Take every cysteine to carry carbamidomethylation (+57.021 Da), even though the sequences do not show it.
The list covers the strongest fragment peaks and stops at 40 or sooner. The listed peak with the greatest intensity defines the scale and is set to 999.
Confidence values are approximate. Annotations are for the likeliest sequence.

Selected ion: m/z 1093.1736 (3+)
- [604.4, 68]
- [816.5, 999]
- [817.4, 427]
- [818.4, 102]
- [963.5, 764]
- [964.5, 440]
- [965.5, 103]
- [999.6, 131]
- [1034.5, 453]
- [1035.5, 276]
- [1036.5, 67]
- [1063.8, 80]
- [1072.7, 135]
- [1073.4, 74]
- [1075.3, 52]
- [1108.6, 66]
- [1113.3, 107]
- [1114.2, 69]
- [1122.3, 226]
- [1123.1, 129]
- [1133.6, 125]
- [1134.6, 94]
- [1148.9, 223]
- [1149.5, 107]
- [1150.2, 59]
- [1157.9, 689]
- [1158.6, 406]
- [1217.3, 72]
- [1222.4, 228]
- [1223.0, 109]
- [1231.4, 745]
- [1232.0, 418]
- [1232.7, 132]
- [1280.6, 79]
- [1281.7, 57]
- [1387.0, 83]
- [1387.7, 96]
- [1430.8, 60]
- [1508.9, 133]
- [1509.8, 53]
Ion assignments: 604.4 = y6+, 816.5 = y8+, 963.5 = y9+, 1034.5 = y10+, 1133.6 = y11+, 1280.6 = y12+, 999.6 = b18++, 1073.4 = b19++, 1122.3 = b20++, 1157.9 = b21++, 1231.4 = b22++, 1387.0 = b25++, 1430.8 = b26++, 1508.9 = b28++, 817.4 = y8+ 13C, 964.5 = y9+ 13C, 1035.5 = y10+ 13C, 1134.6 = y11+ 13C, 1281.7 = y12+ 13C
Possible sequences: {"AQ(deam)TFSGHEDALDDFGIYEFVAFPDVSGVSR": "doubtful, 35%"}
Observed mass: 3276.499 Da

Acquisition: Recorded for this sample: run type: standard; material: synthetic tryptic peptide pool. Data were collected with CID fragmentation on Orbitrap Fusion ETD. Fragment m/z values are accurate only to about 0.5. Source: synthetic peptides.